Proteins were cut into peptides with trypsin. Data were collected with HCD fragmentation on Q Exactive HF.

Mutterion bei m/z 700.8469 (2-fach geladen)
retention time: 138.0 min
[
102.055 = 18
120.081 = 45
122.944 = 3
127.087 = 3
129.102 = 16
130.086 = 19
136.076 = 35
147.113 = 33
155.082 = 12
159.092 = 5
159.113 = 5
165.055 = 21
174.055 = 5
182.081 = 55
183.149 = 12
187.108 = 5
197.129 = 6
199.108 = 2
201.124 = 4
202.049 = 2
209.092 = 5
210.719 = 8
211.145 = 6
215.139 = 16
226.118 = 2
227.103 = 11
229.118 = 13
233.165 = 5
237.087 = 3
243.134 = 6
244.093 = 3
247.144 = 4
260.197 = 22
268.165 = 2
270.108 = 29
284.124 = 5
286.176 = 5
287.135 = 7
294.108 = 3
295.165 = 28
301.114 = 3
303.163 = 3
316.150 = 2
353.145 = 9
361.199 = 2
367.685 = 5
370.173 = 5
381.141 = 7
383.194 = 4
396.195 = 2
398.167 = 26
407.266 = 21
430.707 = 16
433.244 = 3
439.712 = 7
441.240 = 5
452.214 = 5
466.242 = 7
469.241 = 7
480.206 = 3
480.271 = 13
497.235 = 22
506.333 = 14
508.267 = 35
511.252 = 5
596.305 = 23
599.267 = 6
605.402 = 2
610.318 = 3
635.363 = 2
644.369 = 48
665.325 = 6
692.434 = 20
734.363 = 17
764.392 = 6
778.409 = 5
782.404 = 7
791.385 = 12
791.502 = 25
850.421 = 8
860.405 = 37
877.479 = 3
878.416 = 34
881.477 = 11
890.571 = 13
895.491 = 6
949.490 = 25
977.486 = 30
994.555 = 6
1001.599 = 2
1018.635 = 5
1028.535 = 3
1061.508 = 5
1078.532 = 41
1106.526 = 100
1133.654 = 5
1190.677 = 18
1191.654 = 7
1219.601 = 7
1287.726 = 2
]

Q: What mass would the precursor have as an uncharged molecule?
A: 1399.679 Da [(m/z − 1.00728) × 2].

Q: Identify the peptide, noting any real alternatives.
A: RFGFPEGSVELY 0.99

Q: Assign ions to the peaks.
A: 102.06 -> immonium E; 120.08 -> immonium F; 136.08 -> immonium Y; 182.08 -> y1; 284.12 -> internal PEG; 295.17 -> y2; 316.15 -> internal SVE; 361.20 -> b3; 367.69 -> b6 2+; 396.20 -> b7 2+; 430.71 -> b8-H2O 2+; 439.71 -> b8 2+; 480.27 -> a4; 508.27 -> b4; 599.27 -> internal PEGSVE; 734.36 -> b6; 791.39 -> b7; 850.42 -> a8; 860.41 -> b8-H2O; 878.42 -> b8; 949.49 -> a9; 977.49 -> b9; 1078.53 -> a10; 1106.53 -> b10; 1219.60 -> b11

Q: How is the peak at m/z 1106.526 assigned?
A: The annotation at m/z 1106.526 is b10, which stands for the first 10 residues (RFGFPEGSVE), charge 1+.

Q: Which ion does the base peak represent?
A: m/z 1106.526 is identified as b10, representing the first 10 residues (RFGFPEGSVE), charge 1+.

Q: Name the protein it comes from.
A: Small ribosomal subunit protein uS3 (RPS3, P23396), residues 76 to 87.

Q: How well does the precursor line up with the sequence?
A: Theoretical m/z 700.8459; mass error +1.4 ppm.